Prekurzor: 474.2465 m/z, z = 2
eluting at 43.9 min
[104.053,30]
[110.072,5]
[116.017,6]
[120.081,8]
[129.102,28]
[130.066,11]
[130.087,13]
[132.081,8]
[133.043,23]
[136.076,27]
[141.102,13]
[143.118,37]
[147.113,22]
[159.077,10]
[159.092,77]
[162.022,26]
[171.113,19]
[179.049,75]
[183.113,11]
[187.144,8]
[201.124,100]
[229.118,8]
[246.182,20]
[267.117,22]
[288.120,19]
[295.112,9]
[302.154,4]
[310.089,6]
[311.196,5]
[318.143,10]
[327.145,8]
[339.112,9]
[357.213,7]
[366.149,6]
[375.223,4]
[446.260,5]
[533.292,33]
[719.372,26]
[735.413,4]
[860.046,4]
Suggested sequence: DLWSAEVK
Reliability: very high, 99%
Also possible: n/a
Elemental formula: C43H66N10O14
Precursor mass error: +2.6 ppm
Intensity explained: 49%
Cleavages seen: 6 of 7
Observed mass: 946.478 Da
Residues whose order the peaks leave open: D1-L2
Fragment annotation: a2 at 201.124 | Imm-W at 159.092 | y5 at 533.292 | y1-H2O at 129.102 | y6 at 719.372 | y1 at 147.113 | y2 at 246.182 | SAE internal at 288.120 | y1-NH3 at 130.087 | SA internal at 159.077 | b2 at 229.118 | y3-H2O at 357.213 | y4 at 446.260 | y3 at 375.223

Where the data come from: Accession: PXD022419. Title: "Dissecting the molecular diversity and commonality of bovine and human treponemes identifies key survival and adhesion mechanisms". Enzyme: trypsin. Spectra from Q Exactive.